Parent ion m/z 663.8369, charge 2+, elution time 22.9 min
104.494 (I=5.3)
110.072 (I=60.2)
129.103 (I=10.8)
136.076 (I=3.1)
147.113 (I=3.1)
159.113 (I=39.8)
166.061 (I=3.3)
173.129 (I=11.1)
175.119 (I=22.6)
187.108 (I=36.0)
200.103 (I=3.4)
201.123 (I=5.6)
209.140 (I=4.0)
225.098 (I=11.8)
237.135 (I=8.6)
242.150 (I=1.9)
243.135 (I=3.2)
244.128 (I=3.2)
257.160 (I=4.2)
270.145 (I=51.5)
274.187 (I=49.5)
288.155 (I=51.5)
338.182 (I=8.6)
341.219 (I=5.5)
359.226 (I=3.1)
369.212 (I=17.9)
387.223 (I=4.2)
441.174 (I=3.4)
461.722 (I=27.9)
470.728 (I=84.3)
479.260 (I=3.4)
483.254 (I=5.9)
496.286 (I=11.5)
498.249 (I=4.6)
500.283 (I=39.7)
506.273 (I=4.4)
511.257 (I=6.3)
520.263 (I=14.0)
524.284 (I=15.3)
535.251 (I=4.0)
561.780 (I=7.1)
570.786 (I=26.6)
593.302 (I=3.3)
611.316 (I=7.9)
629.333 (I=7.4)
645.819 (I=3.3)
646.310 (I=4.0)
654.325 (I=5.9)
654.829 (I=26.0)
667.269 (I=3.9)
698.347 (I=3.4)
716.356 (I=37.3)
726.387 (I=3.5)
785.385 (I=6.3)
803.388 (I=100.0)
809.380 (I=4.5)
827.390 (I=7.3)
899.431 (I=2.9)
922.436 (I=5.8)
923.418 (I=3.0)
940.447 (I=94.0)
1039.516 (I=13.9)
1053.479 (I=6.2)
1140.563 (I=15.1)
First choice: SVTVHSSEPEVR (prob. 0.99)
Modified residues: none
Chemical formula: C55H91N17O21
Mass error: +1.3 ppm
Matched intensity: 92%
Backbone bonds with an ion: 9 of 11
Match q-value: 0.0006
Termini: one end was not made by the enzyme
Order not shown by the fragments: S1-V2, P9-E10
Interpreted peaks: Imm-H (110.072) | a2 (159.113) | int(VT-CO) (173.129) | y1 (175.119) | b2 (187.108) | int(VT) (201.123) | int(VH-CO) (209.140) | int(HS) (225.098) | int(VH) (237.135) | y2-NH3 (257.160) | b3-H2O (270.145) | y2 (274.187) | b3 (288.155) | int(TVH) (338.182) | a4 (359.226) | b4-H2O (369.212) | b4 (387.223) | int(HSSE) (441.174) | y8-H2O++ (461.722) | y8++ (470.728) | y4-NH3 (483.254) | a5 (496.286) | y4 (500.283) | b5-H2O (506.273) | y9-H2O++ (511.257) | y9++ (520.263) | b5 (524.284) | y10-H2O++ (561.780) | y10++ (570.786) | b6-H2O (593.302) | b6 (611.316) | p-H2O++ (654.829) | b7 (698.347) | y6 (716.356) | y7-H2O (785.385) | y7 (803.388) | b8-H2O (809.380) | b8 (827.390) | y8-H2O (922.436) | y8-NH3 (923.418) | y8 (940.447) | y9 (1039.516) | b10 (1053.479) | y10 (1140.563)

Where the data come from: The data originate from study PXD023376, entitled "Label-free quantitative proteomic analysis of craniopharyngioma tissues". The origin of the sample is Homo sapiens. Conditions of this sample: material: tumor tissue; clinical group: adamantinomatous craniopharyngioma. Digestion: trypsin. Precursors were fragmented using HCD; instrument: Q Exactive Plus.